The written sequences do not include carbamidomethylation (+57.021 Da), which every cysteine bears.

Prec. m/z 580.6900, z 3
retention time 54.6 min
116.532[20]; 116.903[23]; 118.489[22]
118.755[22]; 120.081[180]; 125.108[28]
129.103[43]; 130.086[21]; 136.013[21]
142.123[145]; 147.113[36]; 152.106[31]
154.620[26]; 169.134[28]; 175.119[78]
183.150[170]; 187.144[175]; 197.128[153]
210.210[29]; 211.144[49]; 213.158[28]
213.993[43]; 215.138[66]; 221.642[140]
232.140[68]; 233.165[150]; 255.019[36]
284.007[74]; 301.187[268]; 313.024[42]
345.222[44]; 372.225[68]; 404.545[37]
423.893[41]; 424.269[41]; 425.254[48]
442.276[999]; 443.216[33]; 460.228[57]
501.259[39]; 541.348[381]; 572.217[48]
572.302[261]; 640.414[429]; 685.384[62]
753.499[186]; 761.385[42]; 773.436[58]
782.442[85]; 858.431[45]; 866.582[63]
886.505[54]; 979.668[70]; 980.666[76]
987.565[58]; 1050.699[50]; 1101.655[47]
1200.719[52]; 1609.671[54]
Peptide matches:
  LTSPGPHALLLVVPLGR [99%]
Molecular formula: C81H138N22O20; Share of listed intensity explained: 60%; Species: Homo sapiens; Precursor neutral mass: 1739.048 Da; Order not fixed by the main ion series: L1-T2, S3-H7
Identified fragments:
  175.119 y1
  232.140 y2
  345.222 y3
  442.276 y4
  221.642 y4²⁺
  541.348 y5
  640.414 y6
  753.499 y7
  866.582 y8
  979.668 y9
  1050.699 y10
  215.138 b2
  761.385 b8
  987.565 b10
  424.269 y4-H2O
  425.254 y4-NH3
  197.128 b2-H2O
  187.144 a2
  183.150 int PL-CO
  211.144 int PL
  213.158 int LV
  460.228 int PGPHA
  980.666 y9 iso1

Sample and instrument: The sample material stems from Homo sapiens. How were the ions fragmented? By HCD.